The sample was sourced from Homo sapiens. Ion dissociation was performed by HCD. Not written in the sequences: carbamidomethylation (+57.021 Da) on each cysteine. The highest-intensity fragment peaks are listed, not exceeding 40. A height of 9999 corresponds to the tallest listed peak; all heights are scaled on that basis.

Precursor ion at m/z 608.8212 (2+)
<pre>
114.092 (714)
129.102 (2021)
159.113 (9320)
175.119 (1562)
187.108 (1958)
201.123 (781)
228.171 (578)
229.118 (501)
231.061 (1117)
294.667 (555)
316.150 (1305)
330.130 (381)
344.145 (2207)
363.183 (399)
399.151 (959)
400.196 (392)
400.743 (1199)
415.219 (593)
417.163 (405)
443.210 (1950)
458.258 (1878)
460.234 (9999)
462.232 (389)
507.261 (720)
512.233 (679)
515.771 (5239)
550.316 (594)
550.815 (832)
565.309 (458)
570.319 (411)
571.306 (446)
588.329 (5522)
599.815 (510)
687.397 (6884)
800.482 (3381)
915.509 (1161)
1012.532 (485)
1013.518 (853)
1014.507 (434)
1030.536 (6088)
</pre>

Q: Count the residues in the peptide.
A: It has 11 residues.

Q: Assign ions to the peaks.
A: 175.119 (y1 +R), 363.183 (y3 +GM), 460.234 (y4 +P), 588.329 (y5 +K), 294.667 (y5 2+), 687.397 (y6 +V), 800.482 (y7 +I), 400.743 (y7 2+), 915.509 (y8 +D), 458.258 (y8 2+), 1030.536 (y9 +N(deam)), 515.771 (y9 2+), 565.309 (y10 2+ +V), 187.108 (b2 +SV), 417.163 (b4 +N(deam)D), 443.210 (y4-NH3), 571.306 (y5-NH3), 1012.532 (y9-H2O), 1013.518 (y9-NH3), 507.261 (y9-NH3 2+), 399.151 (b4-H2O), 512.233 (b5-H2O), 159.113 (a2), 599.815 (precursor-H2O 2+), 201.123 (int DI-CO), 228.171 (int VK), 229.118 (int DI), 231.061 (int N(deam)D), 330.130 (int VN(deam)D), 344.145 (int N(deam)DI)

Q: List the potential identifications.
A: SVN(deam)DIVKPGMR (99%)

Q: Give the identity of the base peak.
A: Peak m/z 460.234 -> y4: the last 4 residues (PGMR), charge 1+.

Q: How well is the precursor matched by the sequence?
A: theoretical_mz=608.8214; error=-0.3 ppm.